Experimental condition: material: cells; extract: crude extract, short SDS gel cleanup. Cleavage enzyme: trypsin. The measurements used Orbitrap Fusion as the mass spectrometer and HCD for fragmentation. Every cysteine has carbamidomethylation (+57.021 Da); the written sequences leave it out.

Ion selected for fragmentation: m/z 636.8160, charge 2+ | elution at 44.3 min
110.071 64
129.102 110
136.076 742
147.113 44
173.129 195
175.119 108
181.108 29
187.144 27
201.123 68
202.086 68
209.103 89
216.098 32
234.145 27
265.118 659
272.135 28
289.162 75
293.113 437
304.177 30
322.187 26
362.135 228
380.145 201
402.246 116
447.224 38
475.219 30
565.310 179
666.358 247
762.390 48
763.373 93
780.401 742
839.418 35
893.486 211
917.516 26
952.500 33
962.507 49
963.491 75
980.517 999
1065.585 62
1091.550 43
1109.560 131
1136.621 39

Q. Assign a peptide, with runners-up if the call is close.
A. YESINTYLNR [99%]

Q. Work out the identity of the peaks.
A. 136.076 (Y immonium); 173.129 (int. SI-CO); 175.119 (y1); 201.123 (int. SI); 216.098 (int. NT); 265.118 (a2); 272.135 (y2-NH3); 289.162 (y2); 293.113 (b2); 362.135 (b3-H2O); 380.145 (b3); 402.246 (y3); 475.219 (b4-H2O); 565.310 (y4); 666.358 (y5); 762.390 (y6-H2O); 763.373 (y6-NH3); 780.401 (y6); 893.486 (y7); 962.507 (y8-H2O); 963.491 (y8-NH3); 980.517 (y8); 1091.550 (y9-H2O); 1109.560 (y9)

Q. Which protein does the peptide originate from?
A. Uncharacterized protein (SMUL_2579, A0AA86AMZ6, Sulfurospirillum multivorans), residues 5 to 14.

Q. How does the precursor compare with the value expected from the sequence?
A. Compared with the calculated m/z (636.8146), the error amounts to +2.2 ppm.

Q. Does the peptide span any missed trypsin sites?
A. Zero missed sites.

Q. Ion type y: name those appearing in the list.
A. y1, y2, y3, y4, y5, y6, y7, y8 and y9.